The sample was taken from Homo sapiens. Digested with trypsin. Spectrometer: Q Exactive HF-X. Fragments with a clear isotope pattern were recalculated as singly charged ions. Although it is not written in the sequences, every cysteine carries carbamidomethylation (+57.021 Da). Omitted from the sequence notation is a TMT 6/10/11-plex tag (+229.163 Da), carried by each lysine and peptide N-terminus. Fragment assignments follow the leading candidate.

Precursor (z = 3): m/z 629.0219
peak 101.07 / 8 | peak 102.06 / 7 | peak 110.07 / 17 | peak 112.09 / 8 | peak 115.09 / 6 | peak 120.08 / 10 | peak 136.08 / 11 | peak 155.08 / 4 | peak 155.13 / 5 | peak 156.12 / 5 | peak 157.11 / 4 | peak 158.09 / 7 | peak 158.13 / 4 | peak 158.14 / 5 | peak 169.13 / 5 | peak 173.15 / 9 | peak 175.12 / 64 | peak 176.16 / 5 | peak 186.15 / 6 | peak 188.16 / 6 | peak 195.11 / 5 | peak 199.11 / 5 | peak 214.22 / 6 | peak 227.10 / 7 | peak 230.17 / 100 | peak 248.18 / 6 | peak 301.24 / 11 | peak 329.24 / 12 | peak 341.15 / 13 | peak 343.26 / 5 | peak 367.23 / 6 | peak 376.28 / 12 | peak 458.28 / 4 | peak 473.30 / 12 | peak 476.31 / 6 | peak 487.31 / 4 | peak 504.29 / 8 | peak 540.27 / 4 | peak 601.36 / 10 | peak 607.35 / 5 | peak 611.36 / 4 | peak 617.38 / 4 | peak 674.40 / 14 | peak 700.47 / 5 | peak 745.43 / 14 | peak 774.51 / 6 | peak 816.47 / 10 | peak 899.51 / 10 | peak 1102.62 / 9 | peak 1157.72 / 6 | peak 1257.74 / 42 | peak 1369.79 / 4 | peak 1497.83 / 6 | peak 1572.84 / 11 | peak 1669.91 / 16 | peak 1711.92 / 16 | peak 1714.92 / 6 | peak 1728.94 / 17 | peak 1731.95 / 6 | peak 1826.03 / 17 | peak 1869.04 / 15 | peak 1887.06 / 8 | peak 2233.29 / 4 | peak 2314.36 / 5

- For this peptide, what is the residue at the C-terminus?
  Arginine, written R.

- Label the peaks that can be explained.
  {"101.07": "immonium Q", "102.06": "immonium E", "112.09": "immonium R-NH3", "120.08": "immonium F", "157.11": "y1-H2O+", "158.09": "y1-NH3+", "175.12": "y1+", "230.17": "cleaved tag", "301.24": "a1+", "329.24": "b1+", "476.31": "b2+", "607.35": "b3+", "1497.83": "b8+"}

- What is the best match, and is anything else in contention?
    VFMQEFKEGRR, 0.98